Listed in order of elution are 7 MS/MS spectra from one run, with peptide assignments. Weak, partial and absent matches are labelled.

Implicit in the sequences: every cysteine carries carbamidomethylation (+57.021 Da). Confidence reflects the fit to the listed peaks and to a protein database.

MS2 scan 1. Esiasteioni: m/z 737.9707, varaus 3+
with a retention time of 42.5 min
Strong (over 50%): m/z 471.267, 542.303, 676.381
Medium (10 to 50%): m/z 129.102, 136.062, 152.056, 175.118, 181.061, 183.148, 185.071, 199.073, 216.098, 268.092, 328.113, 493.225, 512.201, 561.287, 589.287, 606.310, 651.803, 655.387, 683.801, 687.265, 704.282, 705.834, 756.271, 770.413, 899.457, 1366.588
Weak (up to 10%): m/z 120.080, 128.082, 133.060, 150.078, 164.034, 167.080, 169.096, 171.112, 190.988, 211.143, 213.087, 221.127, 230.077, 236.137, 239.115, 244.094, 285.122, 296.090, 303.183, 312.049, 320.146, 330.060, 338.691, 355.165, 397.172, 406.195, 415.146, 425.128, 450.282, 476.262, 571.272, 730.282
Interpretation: SQS[Phospho]TTFNPDDM[Oxidation]SEPEFKR, probability 0.45; or SQST[Phospho]TFNPDDM[Oxidation]SEPEFKR, probability 0.25; or SQSTT[Phospho]FNPDDM[Oxidation]SEPEFKR, probability 0.15
The site of the modification is ambiguous.
Fragment ions (top candidate): y(1) 175.118, y(3) 450.282, y(5) 676.381, y(5)^2+ 338.691, y(11) 1366.588, y(11)^2+ 683.801, b(2) 216.098, y(11)-CH4SO^2+ 651.803, b(2)-NH3 199.073, b(3)-H3PO4 285.122, int(PDD) 328.113, imm(F) 120.080

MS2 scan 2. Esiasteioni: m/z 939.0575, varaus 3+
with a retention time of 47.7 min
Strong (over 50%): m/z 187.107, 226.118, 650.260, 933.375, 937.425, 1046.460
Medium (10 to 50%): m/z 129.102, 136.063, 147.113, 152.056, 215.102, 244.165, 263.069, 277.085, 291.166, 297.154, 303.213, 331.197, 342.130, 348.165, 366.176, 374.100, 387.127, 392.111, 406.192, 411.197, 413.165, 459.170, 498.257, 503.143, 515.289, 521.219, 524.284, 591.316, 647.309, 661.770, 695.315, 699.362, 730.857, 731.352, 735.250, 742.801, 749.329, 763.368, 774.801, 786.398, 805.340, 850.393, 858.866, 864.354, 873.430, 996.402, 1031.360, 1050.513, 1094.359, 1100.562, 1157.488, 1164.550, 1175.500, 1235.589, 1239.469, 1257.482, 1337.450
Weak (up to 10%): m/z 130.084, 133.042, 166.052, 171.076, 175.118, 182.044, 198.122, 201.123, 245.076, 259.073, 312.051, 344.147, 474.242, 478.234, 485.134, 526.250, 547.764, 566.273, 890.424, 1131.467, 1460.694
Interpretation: DIHPYS[Phospho]DGECTPQANLSSGDLM[Oxidation]SPK, probability 0.75; or DIHPYSDGECT[Phospho]PQANLSSGDLM[Oxidation]SPK, probability 0.20
The site of the modification is ambiguous.
Fragment ions (top candidate): y(1) 147.113, y(2) 244.165, y(3) 331.197, y(4) 478.234, y(5) 591.316, y(7) 763.368, y(8) 850.393, y(9) 937.425, y(10) 1050.513, y(11) 1164.550, y(12) 1235.589, y(14) 1460.694, y(14)^2+ 730.857, b(3) 366.176, y(1)-H2O 129.102, y(1)-NH3 130.084, y(7)-CH4SO 699.362, y(8)-CH4SO 786.398, y(9)-CH4SO 873.430, y(11)-CH4SO 1100.562, y(20)-H3PO4^2+ 1046.460, b(3)-H2O 348.165, b(6)-H3PO4 695.315, b(9)-H3PO4 996.402, b(11)-H3PO4 1257.482, b(11)-H2O 1337.450, a(2) 201.123, precursor-NH3^3+ 933.375, int(PQA) 297.154, int(PQAN) 411.197, int(PQANL) 524.284, imm(C(cam)) 133.042

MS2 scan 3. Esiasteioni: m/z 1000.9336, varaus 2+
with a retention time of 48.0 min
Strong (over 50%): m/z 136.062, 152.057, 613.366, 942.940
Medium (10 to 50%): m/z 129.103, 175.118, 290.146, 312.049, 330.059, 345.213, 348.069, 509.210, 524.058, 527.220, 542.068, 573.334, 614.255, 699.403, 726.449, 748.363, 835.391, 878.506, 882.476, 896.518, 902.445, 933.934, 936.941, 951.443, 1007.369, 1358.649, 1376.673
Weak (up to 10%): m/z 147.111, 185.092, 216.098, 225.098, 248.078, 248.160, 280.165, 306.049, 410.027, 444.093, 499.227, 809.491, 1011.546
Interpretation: SQSSHSYDDST[Phospho]LPLIDR, probability 0.65; or SQSSHSYDDS[Phospho]TLPLIDR, probability 0.30
The site of the modification is ambiguous.
Fragment ions (top candidate): y(1) 175.118, y(2) 290.146, y(5) 613.366, y(6) 726.449, b(2) 216.098, b(5) 527.220, b(6) 614.255, b(9) 1007.369, y(7)-H3PO4 809.491, y(8)-H3PO4 896.518, y(9)-H3PO4 1011.546, y(12)-H3PO4 1376.673, b(5)-H2O 509.210, a(5) 499.227

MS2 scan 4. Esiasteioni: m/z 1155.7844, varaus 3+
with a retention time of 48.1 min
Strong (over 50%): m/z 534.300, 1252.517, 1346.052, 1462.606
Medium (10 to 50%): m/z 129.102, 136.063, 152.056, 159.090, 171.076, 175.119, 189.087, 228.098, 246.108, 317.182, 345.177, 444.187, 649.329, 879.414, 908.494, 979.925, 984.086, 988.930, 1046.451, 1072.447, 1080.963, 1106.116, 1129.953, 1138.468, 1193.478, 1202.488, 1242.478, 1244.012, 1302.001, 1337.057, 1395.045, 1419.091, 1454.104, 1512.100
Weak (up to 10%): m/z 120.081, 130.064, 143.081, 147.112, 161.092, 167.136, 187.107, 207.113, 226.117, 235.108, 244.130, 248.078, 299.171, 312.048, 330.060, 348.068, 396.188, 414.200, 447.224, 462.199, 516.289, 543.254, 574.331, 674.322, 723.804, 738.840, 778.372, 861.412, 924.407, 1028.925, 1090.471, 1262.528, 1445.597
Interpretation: STGVSFWTQDS[Phospho]DENEQERQS[Phospho]DTEDGSSKR, probability 0.85; or STGVSFWT[Phospho]QDSDENEQERQS[Phospho]DTEDGSSKR, probability 0.10
The site of the modification is ambiguous.
Fragment ions (top candidate): y(1) 175.119, y(5) 534.300, y(6) 649.329, y(7) 778.372, y(8) 879.414, y(12) 1445.597, b(2) 189.087, b(3) 246.108, b(4) 345.177, y(5)-H2O 516.289, y(8)-H2O 861.412, y(12)-H3PO4^2+ 674.322, y(13)-H3PO4^2+ 738.840, y(16)-H3PO4^2+ 924.407, y(17)-H3PO4^2+ 988.930, y(18)-H3PO4^2+ 1046.451, y(19)-H3PO4^2+ 1129.953, y(22)-H3PO4^2+ 1302.001, y(23)-H3PO4^2+ 1395.045, y(25)-H3PO4^2+ 1512.100, b(2)-H2O 171.076, b(3)-H2O 228.098, b(5)-H2O 414.200, a(2) 161.092, a(4) 317.182, int(GVS-H2O) 226.117, int(GVS) 244.130, int(EQER) 543.254, imm(F) 120.081, imm(W) 159.090

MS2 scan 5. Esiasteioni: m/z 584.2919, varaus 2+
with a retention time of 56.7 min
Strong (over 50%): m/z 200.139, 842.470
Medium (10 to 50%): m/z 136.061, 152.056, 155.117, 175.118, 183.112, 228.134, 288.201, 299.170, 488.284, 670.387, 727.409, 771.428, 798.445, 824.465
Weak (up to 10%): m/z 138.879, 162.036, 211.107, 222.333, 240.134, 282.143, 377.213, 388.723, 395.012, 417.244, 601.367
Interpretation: NLATS[Phospho]LAELR, probability 0.95
Fragment ions: y(1) 175.118, y(2) 288.201, y(3) 417.244, y(4) 488.284, y(5) 601.367, b(2) 228.134, b(3) 299.170, y(6)-H3PO4 670.387, y(7)-H3PO4 771.428, y(8)-H3PO4 842.470, b(2)-NH3 211.107, b(3)-NH3 282.143, a(2) 200.139

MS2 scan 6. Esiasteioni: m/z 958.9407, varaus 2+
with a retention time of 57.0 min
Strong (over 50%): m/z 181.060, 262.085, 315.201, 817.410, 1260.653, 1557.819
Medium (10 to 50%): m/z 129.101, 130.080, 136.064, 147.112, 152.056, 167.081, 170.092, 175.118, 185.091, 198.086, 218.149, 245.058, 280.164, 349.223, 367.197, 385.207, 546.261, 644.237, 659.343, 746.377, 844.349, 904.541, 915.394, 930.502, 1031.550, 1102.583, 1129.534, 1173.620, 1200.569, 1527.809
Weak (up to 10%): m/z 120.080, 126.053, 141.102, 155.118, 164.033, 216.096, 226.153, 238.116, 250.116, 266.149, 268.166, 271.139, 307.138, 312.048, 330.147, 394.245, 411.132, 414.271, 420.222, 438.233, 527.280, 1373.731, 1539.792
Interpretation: NM[Oxidation]PSLSAATLASLGGTSS[Phospho]R, probability 0.50; or NM[Oxidation]PSLSAATLASLGGTS[Phospho]SR, probability 0.30; or NM[Oxidation]PSLSAATLASLGGT[Phospho]SSR, probability 0.15
The site of the modification is ambiguous.
Fragment ions (top candidate): y(1) 175.118, y(6) 644.237, y(8) 844.349, y(9) 915.394, y(11) 1129.534, y(12) 1200.569, b(2) 262.085, y(3)-H2O 411.132, y(6)-H3PO4 546.261, y(7)-H3PO4 659.343, y(8)-H3PO4 746.377, y(9)-H3PO4 817.410, y(10)-H3PO4 930.502, y(11)-H3PO4 1031.550, y(12)-H3PO4 1102.583, y(13)-H3PO4 1173.620, y(14)-H3PO4 1260.653, y(15)-H3PO4 1373.731, y(17)-H3PO4 1557.819, b(2)-CH4SO 198.086, b(2)-NH3 245.058, int(PS-H2O) 167.081, int(PS) 185.091, int(GGT) 216.096, int(PSLS) 385.207, int(PSLSAA) 527.280

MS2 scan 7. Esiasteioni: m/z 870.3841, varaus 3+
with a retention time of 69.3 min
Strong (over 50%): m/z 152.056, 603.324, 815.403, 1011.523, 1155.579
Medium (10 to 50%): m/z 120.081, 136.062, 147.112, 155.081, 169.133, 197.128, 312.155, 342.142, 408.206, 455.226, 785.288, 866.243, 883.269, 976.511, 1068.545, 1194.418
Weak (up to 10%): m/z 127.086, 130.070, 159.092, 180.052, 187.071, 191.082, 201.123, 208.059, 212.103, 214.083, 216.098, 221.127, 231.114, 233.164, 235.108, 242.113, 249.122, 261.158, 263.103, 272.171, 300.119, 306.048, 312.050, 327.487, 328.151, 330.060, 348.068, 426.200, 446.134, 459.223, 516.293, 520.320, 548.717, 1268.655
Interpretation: TCDS[Phospho]PQNPVDFISGPVPDSPFPR, probability 0.75; or T[Phospho]CDSPQNPVDFISGPVPDSPFPR, probability 0.25
The site of the modification is ambiguous.
Fragment ions (top candidate): y(2) 272.171, y(4) 516.293, y(5) 603.324, y(7) 815.403, y(7)^2+ 408.206, y(9) 1011.523, y(10) 1068.545, y(11) 1155.579, y(12) 1268.655, b(7) 883.269, b(10) 1194.418, b(4)-H3PO4 446.134, b(7)-H3PO4 785.288, b(7)-NH3 866.243, int(GP-CO) 127.086, int(GP) 155.081, int(PV-CO) 169.133, int(PV) 197.128, int(IS) 201.123, int(NP) 212.103, int(FI-CO) 233.164, int(DF-CO) 235.108, int(SGP) 242.113, int(FI) 261.158, int(DF) 263.103, int(PDS) 300.119, int(PVD) 312.155, int(NPVD) 426.200, int(PVDF) 459.223, imm(F) 120.081

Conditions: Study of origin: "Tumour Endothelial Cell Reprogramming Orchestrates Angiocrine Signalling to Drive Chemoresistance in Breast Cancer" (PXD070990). The origin of the sample is Mus musculus. The study asks how doxorubicin-induced reprogramming of tumour endothelial cells alters angiocrine signalling and promotes chemoresistance in the MMTV-PyMT mouse breast cancer model. For phosphoproteomics, MMTV-PyMT tumour-derived cancer cells were primed with conditioned media from tumour endothelial cells treated with vehicle or doxorubicin, then treated with vehicle (PBS) or doxorubicin for 45 minutes or 2 days. Recorded for this sample: strain: MMTV-PyMT tumour-derived cancer cells; material: cultured tumour epithelial cells; time: 2 days; extract: phosphopeptides (TiO2 enrichment). Peptides were generated by digestion with trypsin. Instrument of acquisition: Q Exactive.